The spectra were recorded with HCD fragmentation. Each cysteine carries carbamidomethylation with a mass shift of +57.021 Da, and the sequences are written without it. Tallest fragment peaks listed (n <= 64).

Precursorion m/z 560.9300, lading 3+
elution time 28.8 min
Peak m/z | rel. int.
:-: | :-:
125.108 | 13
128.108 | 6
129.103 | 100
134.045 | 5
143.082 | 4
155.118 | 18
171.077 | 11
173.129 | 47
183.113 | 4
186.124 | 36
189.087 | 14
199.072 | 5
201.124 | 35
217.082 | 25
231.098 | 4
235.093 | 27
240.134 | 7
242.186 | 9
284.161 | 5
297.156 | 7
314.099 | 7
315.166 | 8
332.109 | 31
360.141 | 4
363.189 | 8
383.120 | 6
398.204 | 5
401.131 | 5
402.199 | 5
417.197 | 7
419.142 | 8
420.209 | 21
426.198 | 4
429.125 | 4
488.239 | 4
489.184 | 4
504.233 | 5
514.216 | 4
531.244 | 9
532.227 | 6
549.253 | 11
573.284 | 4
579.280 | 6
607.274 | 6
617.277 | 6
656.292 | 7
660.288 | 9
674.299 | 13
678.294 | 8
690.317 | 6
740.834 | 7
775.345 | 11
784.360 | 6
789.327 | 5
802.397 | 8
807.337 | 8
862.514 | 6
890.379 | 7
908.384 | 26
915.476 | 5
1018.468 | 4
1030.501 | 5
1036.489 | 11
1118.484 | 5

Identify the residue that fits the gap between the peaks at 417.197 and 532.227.
The gap equals 115.030 and corresponds to aspartate (D), which has a residue mass of 115.027.

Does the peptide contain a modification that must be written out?
No modification to report.

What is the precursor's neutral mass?
1679.768 Da, obtained as 3 × (m/z − 1.00728).

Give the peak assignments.
134.045 y1+ +D, 235.093 y2+ +T, 363.189 y3+ +K, 420.209 y4+ +G, 549.253 y5+ +E, 678.294 y6+ +E, 807.337 y7+ +E, 908.384 y8+ +T, 1036.489 y9+ +K, 690.317 y12++ +DDL, 740.834 y13++ +T, 784.360 y14++ +S, 201.124 b2+ +LS, 417.197 b4+ +TD, 532.227 b5+ +D, 217.082 y2-H2O+, 402.199 y4-H2O+, 531.244 y5-H2O+, 660.288 y6-H2O+, 789.327 y7-H2O+, 890.379 y8-H2O+, 1018.468 y9-H2O+, 775.345 y14-H2O++, 183.113 b2-H2O+, 284.161 b3-H2O+, 514.216 b5-H2O+, 173.129 a2+, 504.233 a5+, 171.077 int. ST-H2O, 186.124 int. GK, 189.087 int. ST, 231.098 int. TE, 242.186 int. LK, 297.156 int. EGK-H2O, 314.099 int. TDD-H2O, 315.166 int. EGK, 332.109 int. TDD, 360.141 int. TEE, 419.142 int. STDD, 488.239 int. KTEE, 489.184 int. TEEE

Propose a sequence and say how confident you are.
#1 LSTDDLKTEEEGKTD - 99%

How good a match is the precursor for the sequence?
The m/z should be 560.9319 in theory, so the error is -3.3 ppm.

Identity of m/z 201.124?
At m/z 201.124: b2+, corresponding to the first 2 residues (LS), charge 1+.

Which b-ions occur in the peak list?
b2, b4 and b5.

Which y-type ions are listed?
y1, y2, y3, y4, y5, y6, y7, y8, y9, y12, y13 and y14.